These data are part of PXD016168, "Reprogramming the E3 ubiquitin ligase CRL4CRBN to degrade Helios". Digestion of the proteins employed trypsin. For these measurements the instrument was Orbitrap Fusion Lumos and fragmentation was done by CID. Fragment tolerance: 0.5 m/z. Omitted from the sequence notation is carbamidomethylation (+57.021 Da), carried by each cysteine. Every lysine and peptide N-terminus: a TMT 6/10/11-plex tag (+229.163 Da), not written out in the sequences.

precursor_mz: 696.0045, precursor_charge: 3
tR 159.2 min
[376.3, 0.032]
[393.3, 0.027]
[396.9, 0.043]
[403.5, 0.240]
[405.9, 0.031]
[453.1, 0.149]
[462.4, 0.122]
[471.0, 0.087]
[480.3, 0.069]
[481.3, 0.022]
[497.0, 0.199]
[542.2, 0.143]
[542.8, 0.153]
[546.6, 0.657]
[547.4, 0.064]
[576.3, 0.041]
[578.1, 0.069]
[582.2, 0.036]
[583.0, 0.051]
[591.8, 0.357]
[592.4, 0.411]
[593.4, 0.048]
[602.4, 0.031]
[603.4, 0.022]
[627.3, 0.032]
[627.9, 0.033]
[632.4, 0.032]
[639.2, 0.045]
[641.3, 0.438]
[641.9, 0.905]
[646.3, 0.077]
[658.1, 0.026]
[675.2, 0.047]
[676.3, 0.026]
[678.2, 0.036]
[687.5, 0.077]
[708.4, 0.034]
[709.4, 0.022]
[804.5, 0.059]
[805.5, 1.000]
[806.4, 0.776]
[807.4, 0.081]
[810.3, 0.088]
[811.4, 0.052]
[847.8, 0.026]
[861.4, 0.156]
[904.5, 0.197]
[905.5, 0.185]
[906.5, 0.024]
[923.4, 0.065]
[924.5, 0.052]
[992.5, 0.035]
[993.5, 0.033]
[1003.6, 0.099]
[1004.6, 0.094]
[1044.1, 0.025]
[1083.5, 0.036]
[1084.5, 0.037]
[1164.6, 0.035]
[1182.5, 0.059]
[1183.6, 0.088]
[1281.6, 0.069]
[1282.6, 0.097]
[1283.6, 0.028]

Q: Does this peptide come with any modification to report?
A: Yep: oxidation on M5.

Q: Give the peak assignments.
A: y3+ at 393.3, y4+ at 480.3, y6+ at 708.4, y7+ at 805.5, y7++ at 403.5, y8+ at 904.5, y8++ at 453.1, y9+ at 1003.6, b5+ at 810.3, b6+ at 923.4, b7+ at 1083.5, b7++ at 542.2, b8+ at 1182.5, b8++ at 591.8, b9+ at 1281.6, b9++ at 641.3, y3-NH3+ at 376.3, b8-H2O+ at 1164.6, b6++ or y4-H2O+ at 462.4, y4+ iso1 at 481.3, b5+ iso1 at 811.4

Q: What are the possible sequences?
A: CGESM[Oxidation]LCVVPDISAFR
Probability: 99%
Alternatives: n/a

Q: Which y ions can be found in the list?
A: y3, y4, y6, y7, y8 and y9.

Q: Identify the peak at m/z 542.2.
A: The signal at m/z 542.2 corresponds to b7++, namely the first 7 residues (CGESMLC), charge 2+.

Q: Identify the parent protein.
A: Recombining binding protein suppressor of hairless (RBPJ, Q06330), residues 397 to 412.

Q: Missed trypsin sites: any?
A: Missed cleavages: none.